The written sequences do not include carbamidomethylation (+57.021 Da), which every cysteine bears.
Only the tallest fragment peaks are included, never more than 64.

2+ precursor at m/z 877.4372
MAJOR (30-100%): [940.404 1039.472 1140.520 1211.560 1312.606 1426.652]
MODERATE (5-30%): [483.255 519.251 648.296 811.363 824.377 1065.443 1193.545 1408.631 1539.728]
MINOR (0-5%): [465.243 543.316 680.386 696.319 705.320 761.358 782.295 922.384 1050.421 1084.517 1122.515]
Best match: ITINTATVEYETENR
Posterior probability: 0.99
Molecular formula: C74H120N20O29
Theoretical neutral mass: 1752.8530 Da
Error: +3.9 ppm
Bonds covered: 10 of 14
Precursor neutral mass: 1752.860 Da
Peak identities: 519.25 is y4 | 543.32 is b5 | 648.30 is y5 | 705.32 is y12-NH3++ | 761.36 is y13-H2O++ | 811.36 is y6 | 922.38 is y7-H2O | 940.40 is y7 | 1039.47 is y8 | 1122.52 is y9-H2O | 1140.52 is y9 | 1193.55 is y10-H2O | 1211.56 is y10 | 1312.61 is y11 | 1408.63 is y12-H2O | 1426.65 is y12 | 1539.73 is y13

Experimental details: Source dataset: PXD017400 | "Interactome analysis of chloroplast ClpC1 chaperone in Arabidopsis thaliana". Sample: Arabidopsis thaliana. Sample details: material: rosette leaf, StrepTactin affinity eluate. The digesting enzyme was trypsin. MS instrument: Q Exactive.